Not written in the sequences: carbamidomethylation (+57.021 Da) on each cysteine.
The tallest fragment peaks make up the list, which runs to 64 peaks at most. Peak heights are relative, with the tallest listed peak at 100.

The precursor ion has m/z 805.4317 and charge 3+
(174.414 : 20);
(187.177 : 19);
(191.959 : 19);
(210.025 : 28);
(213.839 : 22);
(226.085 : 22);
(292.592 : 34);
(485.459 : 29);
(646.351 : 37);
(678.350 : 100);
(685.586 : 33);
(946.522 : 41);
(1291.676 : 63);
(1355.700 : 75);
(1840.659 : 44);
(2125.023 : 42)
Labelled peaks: 1355.700 (y11), 678.350 (y11^2), 946.522 (b9), 646.351 (y11-CH4SO^2)
Suggested sequence: VFTASPIMVLPPM[Oxidation]VLYYIESK - 60%
Measured neutral mass: 2413.273 Da

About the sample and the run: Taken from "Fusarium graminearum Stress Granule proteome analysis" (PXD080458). Sample from Fusarium graminearum. Sample conditions: extract: stress granule-enriched fraction. The protease here was trypsin. What were the spectra measured on? Q Exactive.